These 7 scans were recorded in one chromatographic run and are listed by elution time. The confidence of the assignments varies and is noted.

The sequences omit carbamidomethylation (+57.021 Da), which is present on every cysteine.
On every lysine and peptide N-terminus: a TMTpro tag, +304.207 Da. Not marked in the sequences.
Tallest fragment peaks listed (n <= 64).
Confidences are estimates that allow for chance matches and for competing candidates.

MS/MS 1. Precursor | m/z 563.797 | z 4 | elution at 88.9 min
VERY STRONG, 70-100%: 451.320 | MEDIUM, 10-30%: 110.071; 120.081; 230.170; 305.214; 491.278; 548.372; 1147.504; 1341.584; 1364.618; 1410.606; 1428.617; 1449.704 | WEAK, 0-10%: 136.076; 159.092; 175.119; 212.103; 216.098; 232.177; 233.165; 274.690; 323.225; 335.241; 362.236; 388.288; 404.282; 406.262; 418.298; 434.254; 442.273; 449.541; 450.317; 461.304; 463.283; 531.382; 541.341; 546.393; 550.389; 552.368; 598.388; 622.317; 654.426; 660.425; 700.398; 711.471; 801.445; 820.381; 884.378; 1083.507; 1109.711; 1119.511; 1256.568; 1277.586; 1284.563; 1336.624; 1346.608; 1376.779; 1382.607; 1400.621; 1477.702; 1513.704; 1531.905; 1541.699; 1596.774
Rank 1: GEMM[+15.9949]DLQHGSLFLK + a sodium ion in place of a proton (+21.982 Da) (site open)
Reliability: strong
Organism: Mus musculus
Observed mass: 2251.159 Da
Fragment annotation:
- 110.071: imm H
- 120.081: imm F
- 305.214: whole tag
- 362.236: b1
- 451.320: y1
- 463.283: a2
- 491.278: b2
- 546.393: y2-18
- 622.317: b3
- 711.471: y3
- 1083.507: b7-64
- 1119.511: a7
- 1147.504: b7
- 1256.568: a8
- 1277.586: b9-64
- 1284.563: b8
- 1341.584: b9
- 1364.618: b10-64
- 1400.621: a10
- 1410.606: b10-18
- 1428.617: b10
- 1477.702: b11-64
- 1513.704: a11
- 1541.699: b11

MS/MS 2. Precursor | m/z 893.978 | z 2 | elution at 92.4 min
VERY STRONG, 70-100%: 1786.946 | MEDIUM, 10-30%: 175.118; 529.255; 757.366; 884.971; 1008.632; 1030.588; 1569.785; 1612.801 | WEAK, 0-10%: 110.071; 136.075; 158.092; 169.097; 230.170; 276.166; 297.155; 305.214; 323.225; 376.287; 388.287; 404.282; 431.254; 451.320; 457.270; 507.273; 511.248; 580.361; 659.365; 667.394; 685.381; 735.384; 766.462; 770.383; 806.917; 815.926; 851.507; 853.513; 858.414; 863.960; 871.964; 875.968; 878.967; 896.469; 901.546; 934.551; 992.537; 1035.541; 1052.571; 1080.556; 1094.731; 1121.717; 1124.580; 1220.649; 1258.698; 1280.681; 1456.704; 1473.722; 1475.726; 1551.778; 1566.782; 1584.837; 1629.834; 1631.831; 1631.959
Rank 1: SDIDEIVLVGGSTR + a sodium ion in place of a proton (+21.982 Da) (site open)
Reliability: weak
Observed mass: 1785.941 Da
Fragment annotation:
- 158.092: y1-17
- 175.118: y1
- 276.166: y2
- 305.214: whole tag
- 511.248: b2-18
- 529.255: b2
- 757.366: b4
- 884.971: precursor-18^2+
- 901.546: y9
- 1030.588: y10
- 1080.556: b7-18
- 1258.698: y12
- 1786.946: precursor

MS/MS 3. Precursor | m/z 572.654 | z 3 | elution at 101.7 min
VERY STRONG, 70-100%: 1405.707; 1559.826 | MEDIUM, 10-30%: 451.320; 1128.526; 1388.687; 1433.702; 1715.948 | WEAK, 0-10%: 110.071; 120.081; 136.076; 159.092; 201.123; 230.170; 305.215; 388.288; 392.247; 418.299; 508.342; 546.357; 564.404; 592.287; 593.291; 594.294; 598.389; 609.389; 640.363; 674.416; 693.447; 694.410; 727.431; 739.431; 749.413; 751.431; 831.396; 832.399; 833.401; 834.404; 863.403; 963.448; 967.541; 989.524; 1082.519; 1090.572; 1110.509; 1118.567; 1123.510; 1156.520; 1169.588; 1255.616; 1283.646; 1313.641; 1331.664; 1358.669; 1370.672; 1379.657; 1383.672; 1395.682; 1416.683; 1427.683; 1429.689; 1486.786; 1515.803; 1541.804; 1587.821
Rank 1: STFVLDEFK plus a sodium ion in place of a proton (+21.982 Da), site not determined
Reliability: weak
Observed mass: 1714.940 Da
Fragment annotation:
- 120.081: imm F
- 305.215: whole tag
- 392.247: b1
- 451.320: y1
- 598.389: y2
- 640.363: b3
- 727.431: y3
- 739.431: b4
- 989.524: b6
- 1090.572: a7
- 1118.567: b7
- 1715.948: precursor

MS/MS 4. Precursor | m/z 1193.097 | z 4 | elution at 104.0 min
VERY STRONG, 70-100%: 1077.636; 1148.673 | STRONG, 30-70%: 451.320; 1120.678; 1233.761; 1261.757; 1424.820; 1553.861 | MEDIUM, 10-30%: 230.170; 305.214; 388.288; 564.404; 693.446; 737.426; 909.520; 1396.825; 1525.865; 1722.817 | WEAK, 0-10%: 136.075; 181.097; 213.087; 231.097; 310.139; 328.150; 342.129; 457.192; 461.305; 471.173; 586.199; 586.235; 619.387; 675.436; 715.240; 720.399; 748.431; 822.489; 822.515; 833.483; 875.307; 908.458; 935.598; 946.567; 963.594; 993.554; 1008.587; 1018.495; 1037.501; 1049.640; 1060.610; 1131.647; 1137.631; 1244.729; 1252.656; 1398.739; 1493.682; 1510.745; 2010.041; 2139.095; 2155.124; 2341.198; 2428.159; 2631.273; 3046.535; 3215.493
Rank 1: RFEIINAIYEPTEEECEWKPDEEDEVSEELK isolated at M+1
Reliability: very strong
Cleavages seen: 21 of 30
Organism: Mus musculus
Observed mass: 4768.359 Da (M+1 peak)
Fragment annotation:
- 136.075: imm Y
- 213.087: int PD
- 231.097: int TE
- 305.214: whole tag
- 310.139: int EPT-18
- 328.150: int EPT
- 342.129: int PDE
- 451.320: y1
- 457.192: int EPTE
- 471.173: int PDEE
- 564.404: y2
- 586.199: int PDEED
- 586.235: int PTEEE
- 619.387: int WK
- 675.436: y3-18
- 693.446: y3
- 715.240: int PDEEDE
- 720.399: b3-17
- 737.426: b3
- 748.431: int EWK
- 822.489: y4
- 833.483: b4-17
- 908.458: int CEWK
- 909.520: y5
- 935.598: a5
- 946.567: b5-17
- 963.594: b5
- 1008.587: y6
- 1049.640: a6
- 1060.610: b6-17
- 1077.636: b6
- 1120.678: a7
- 1131.647: b7-17
- 1137.631: y7
- 1148.673: b7
- 1233.761: a8
- 1244.729: b8-17
- 1252.656: y8
- 1261.757: b8
- 1396.825: a9
- 1424.820: b9
- 1510.745: y10
- 1525.865: a10
- 1553.861: b10
- 1722.817: y12
- 2010.041: b14
- 2139.095: b15
- 2155.124: y13
- 2341.198: y14
- 2428.159: b17
- 3046.535: b19
- 3215.493: y21

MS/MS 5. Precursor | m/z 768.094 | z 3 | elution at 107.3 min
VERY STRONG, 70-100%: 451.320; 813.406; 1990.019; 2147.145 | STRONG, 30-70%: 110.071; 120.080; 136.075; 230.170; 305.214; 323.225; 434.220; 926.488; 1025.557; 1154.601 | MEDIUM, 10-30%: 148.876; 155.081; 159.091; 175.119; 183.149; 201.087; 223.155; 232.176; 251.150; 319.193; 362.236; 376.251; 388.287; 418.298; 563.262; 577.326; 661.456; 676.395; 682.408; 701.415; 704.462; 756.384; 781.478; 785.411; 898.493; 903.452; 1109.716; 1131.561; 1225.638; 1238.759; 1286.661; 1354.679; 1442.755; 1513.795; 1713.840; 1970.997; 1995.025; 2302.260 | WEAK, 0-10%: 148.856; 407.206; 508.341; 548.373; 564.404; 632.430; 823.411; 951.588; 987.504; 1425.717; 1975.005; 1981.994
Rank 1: GTNVIAGVWLEEAGQK with a sodium ion in place of a proton (+21.982 Da); the site is not settled
Reliability: strong
Organism: Mus musculus
Observed mass: 2301.260 Da
Fragment annotation:
- 159.091: imm W
- 305.214: whole tag
- 362.236: b1
- 451.320: y1
- 577.326: b3
- 676.395: b4
- 987.504: y6
- 1286.661: y8
- 1425.717: y10-17
- 1442.755: y10
- 1513.795: y11
- 2302.260: precursor

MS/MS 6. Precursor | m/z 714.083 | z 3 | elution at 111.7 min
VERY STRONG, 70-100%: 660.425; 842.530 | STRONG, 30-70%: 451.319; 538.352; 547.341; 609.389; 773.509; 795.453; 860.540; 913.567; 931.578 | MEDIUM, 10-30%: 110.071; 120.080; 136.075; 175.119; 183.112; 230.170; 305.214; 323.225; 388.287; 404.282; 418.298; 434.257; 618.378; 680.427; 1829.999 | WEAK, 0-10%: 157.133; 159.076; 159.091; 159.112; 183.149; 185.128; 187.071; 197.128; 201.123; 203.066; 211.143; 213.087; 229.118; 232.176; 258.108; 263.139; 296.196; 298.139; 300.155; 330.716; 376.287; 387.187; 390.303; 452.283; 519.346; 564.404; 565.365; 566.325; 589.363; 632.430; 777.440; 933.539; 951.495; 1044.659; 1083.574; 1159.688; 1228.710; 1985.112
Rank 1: ELLLSAIDSVN[+0.9840]AASK
Reliability: very strong
Cleavages seen: 13 of 14
Organism: Mus musculus
Observed mass: 2139.227 Da
Fragment annotation:
- 157.133: int AI-28
- 159.076: int SA
- 183.112: int LS-18
- 185.128: int AI
- 187.071: int N[+0.9840]A
- 201.123: int LS
- 203.066: int DS
- 229.118: int ID
- 258.108: int N[+0.9840]AA
- 296.196: y3-18^2+
- 300.155: int AID
- 305.214: whole tag
- 387.187: int SAID
- 434.257: b1
- 451.319: y1
- 519.346: a2
- 538.352: y2
- 547.341: b2
- 609.389: y3
- 632.430: a3
- 660.425: b3
- 680.427: y4
- 773.509: b4
- 777.440: y5-18
- 795.453: y5
- 842.530: b5-18
- 860.540: b5
- 913.567: b6-18
- 931.578: b6
- 1044.659: b7
- 1159.688: b8
- 1228.710: b9-18

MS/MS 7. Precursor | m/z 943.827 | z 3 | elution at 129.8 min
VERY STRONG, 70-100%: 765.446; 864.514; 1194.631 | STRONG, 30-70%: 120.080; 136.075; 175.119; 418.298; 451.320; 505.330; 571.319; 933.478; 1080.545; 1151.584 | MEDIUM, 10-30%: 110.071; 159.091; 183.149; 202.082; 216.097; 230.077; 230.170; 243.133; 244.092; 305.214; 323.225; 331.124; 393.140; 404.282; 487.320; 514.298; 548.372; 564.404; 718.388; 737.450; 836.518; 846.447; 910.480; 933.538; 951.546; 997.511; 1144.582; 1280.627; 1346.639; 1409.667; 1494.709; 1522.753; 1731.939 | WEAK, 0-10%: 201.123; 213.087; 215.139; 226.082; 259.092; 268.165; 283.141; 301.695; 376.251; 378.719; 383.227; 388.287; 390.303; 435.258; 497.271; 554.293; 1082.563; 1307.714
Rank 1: LSPYVSNELLEEAFSQFGPIER
Reliability: very strong
Cleavages seen: 17 of 21
Organism: Mus musculus
Observed mass: 2828.459 Da
Cleavage: one end was not made by the enzyme
Fragment annotation:
- 120.080: imm F
- 136.075: imm Y
- 175.119: y1
- 202.082: int SN
- 215.139: int EL-28
- 216.097: int SQ
- 226.082: int NE-18
- 243.133: int EL
- 244.092: int NE
- 259.092: int EE
- 268.165: int GPI
- 305.214: whole tag
- 331.124: int SNE
- 390.303: a1
- 418.298: b1
- 487.320: b2-18
- 497.271: y4-17
- 505.330: b2
- 514.298: y4
- 554.293: y5-17
- 571.319: y5
- 718.388: y6
- 737.450: a4
- 765.446: b4
- 836.518: a5
- 846.447: y7
- 864.514: b5
- 933.478: y8
- 933.538: b6-18
- 951.546: b6
- 1080.545: y9
- 1151.584: y10
- 1194.631: b8
- 1280.627: y11
- 1307.714: b9
- 1409.667: y12
- 1522.753: y13

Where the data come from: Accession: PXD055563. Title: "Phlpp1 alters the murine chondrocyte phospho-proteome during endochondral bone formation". Species sampled: Mus musculus. Cell lysis in SDS/TEAB, S-trap trypsin digestion, TMTpro labelling, basic pH fractionation into 12 concatenated fractions; part analysed as total proteome, rest Fe-NTA phosphopeptide enriched; nanoLC C18 120 min gradient, Orbitrap Eclipse DDA. Recorded for this sample: material: chondrocytes; extract: total protein (unenriched); fraction: 08. Digestion of the proteins employed trypsin.